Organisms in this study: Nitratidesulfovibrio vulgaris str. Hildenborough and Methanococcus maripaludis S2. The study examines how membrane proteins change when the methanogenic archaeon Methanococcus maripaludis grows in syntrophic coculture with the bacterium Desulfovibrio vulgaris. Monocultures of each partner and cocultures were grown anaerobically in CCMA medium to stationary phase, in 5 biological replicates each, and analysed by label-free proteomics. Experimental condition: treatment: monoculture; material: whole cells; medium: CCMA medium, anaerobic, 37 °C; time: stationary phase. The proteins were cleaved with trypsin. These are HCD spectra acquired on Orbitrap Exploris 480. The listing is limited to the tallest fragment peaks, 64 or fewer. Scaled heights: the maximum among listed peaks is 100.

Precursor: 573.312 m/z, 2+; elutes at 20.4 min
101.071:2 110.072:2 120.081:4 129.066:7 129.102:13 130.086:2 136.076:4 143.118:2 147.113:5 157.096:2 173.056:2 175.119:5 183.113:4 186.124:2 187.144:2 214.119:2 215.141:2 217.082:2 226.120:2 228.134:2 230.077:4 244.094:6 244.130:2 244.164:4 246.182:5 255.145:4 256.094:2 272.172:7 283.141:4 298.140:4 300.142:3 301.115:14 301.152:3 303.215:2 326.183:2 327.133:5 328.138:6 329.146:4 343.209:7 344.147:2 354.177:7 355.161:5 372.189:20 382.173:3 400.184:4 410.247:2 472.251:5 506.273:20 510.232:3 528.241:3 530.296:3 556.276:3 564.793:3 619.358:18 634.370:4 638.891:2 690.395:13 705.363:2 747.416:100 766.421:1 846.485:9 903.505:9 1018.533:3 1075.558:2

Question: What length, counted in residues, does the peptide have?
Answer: A total of 12 residues.

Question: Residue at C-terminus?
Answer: Arginine (R)

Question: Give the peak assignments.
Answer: 747.42 is y7 | 506.27 is y4 | 619.36 is y5 | 129.10 is internal GV-CO | 690.40 is y6 | 903.51 is y9 | 846.49 is y8 | 343.21 is y3 | 129.07 is b2 | 272.17 is y2 | 175.12 is y1 | 255.15 is y2-NH3 | 136.08 is immonium Y | 564.79 is precursor-NH3++ | 382.17 is b5-NH3 | 510.23 is b7-NH3 | 326.18 is y3-NH3 | 157.10 is internal GV | 228.13 is internal VGA | 101.07 is a2 | 214.12 is internal GVG

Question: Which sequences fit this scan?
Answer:
1. AGNGVGAIYAPR - firm, 99%

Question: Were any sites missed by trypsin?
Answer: No, none.

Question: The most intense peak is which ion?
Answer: m/z 747.416 is y7: the last 7 residues (GAIYAPR), charge 1+.